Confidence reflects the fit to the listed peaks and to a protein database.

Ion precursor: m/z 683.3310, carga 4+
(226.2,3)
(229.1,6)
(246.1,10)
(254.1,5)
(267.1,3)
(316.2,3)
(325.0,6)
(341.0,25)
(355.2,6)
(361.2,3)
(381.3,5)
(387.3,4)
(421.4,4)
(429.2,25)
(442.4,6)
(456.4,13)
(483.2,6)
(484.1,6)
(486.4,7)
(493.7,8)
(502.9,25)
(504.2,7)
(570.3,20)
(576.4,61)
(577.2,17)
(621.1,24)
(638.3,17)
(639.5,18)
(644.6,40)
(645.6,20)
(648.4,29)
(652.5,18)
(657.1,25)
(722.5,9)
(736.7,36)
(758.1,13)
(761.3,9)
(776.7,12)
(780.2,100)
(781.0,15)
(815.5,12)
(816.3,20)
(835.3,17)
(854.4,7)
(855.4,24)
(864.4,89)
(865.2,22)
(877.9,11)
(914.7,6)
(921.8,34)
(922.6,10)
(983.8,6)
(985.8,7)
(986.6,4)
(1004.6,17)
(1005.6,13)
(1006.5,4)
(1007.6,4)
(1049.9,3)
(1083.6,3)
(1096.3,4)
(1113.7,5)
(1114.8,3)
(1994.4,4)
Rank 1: VEKEM[Oxidation]GAQDPASIAANQAGKEEVDAR, confident
Elemental formula: C111H184N34O44S
Precursor mass error: +0.8 ppm
Explained intensity: 54%
Cleavages seen: 13 of 25
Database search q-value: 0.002
Measured neutral mass: 2729.295 Da
Stretches of unproven order: E2-E4, G6-A7, P10-A11, I13-A14, N16-A18, G19-V23, A25-R26
Matched peaks: 780.2 y15^2, 864.4 y17^2, 576.4 y17^3, 644.6 y12^2, 736.7 y14^2, 921.8 y18^2, 502.9 b9^2, 855.4 y17-17^2 or y17-18^2, 1004.6 b9, 1005.6 b9+i, 758.1 b15^2, 877.9 y25^3, 246.1 y2, 722.5 b14^2, 761.3 b7, 493.7 b9-18^2, 486.4 b4, 985.8 y19^2, 914.7 b18^2, 442.4 y4-18, 381.3 b7^2, 361.2 y3, 1083.6 b10-18, 1049.9 y21^2

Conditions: This one is from Arabidopsis thaliana. For digestion, trypsin was used. Data were collected on LTQ Orbitrap Velos. Low-resolution MS/MS; allow 0.5 m/z on fragment masses.